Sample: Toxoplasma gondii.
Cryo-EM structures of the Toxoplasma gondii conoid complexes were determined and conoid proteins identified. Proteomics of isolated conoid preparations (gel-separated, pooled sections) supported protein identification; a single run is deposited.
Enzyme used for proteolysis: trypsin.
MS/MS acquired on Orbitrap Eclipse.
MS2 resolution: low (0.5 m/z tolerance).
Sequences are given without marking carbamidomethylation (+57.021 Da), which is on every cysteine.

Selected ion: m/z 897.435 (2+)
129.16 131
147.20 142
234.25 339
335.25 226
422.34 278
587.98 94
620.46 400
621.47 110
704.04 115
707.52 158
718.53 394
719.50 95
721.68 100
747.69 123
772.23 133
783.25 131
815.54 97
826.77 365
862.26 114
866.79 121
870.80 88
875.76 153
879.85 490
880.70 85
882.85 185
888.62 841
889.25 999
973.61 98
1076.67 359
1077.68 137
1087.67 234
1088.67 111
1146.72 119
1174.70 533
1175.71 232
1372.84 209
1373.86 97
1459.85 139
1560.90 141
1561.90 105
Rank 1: AASASSSRPSANSPTSTSK
How sure: confident
Other contenders: -
Modified residues: none; Molecular formula: C70H120N24O31; Calculated mass: 1792.8551 Da; Intensity explained: 74%; Cleavages seen: 14 of 18; Protein match: Uncharacterized protein (TGME49_289970, S8F3D1); Species: Toxoplasma gondii; Order not shown by the fragments: S6-R8, S10-A11, P14-T15
Peaks accounted for:
* 888.62 = precursor-H2O++
* 1174.70 = b13
* 620.46 = y6
* 718.53 = b8
* 826.77 = y17++
* 1076.67 = y11
* 234.25 = y2
* 422.34 = y4
* 1087.67 = b12
* 1175.71 = b13 iso1
* 335.25 = y3
* 1372.84 = b15
* 707.52 = y7
* 147.20 = y1
* 1560.90 = b17
* 1459.85 = b16
* 1077.68 = y11 iso1
* 783.25 = y16++
* 129.16 = y1-H2O
* 747.69 = y15++
* 1146.72 = a13
* 704.04 = y14++
* 862.26 = y18++
* 1088.67 = b12 iso1
* 621.47 = y6 iso1
* 1561.90 = b17 iso1
* 973.61 = b11
* 815.54 = b9
* 1373.86 = b15 iso1
* 719.50 = b8 iso1
* 587.98 = b13++